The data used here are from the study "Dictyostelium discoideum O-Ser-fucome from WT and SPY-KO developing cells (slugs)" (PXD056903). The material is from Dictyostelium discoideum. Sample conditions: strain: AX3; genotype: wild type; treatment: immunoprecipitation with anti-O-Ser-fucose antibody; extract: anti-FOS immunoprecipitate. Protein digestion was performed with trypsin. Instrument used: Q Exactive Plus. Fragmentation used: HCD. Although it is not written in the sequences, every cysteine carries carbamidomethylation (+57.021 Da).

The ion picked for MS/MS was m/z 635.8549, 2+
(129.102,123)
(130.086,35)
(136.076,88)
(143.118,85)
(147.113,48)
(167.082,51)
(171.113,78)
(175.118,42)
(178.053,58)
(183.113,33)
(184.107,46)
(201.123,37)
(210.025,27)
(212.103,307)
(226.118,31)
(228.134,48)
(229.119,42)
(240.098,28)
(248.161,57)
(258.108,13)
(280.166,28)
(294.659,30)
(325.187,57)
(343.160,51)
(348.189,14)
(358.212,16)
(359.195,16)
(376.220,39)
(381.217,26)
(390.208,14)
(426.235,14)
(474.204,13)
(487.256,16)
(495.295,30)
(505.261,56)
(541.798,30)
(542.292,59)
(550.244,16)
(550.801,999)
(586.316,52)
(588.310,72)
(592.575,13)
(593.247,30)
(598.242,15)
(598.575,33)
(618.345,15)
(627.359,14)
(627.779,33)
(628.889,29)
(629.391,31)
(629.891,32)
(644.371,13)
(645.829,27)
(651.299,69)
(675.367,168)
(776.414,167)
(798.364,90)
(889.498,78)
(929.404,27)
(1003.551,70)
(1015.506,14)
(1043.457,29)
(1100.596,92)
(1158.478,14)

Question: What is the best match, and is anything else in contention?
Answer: VAPNLTGIEQTK 0.99

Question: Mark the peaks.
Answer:
y1 +K 147.113
y2 +T 248.161
y3 +Q 376.220
y4 +E 505.261
y5 +I 618.345
y6 +G 675.367
y7 +T 776.414
y8 +L 889.498
y9 +N 1003.551
y10 +P 1100.596
y10^2 550.801
y11^2 +A 586.316
b2 +VA 171.113
b5 +PNL 495.295
y1-H2O 129.102
y1-NH3 130.086
y3-H2O 358.212
y3-NH3 359.195
y4-H2O 487.256
y10-H2O^2 541.798
y10-NH3^2 542.292
a2 143.118
internal PN-CO 184.107
internal PN 212.103
internal NL 228.134
internal EQ-H2O 240.098
internal EQ 258.108
internal PNL 325.187
internal PNLT 426.235
Likely co-fragmented peptide: LDNMFTSDSNK, charge 2, m/z 636.28; its peaks: b2 229.119, b3 343.160, y3 348.189, b4 474.204, y5 550.244, y6 651.299, y7 798.364, y8 929.404, y10 1158.478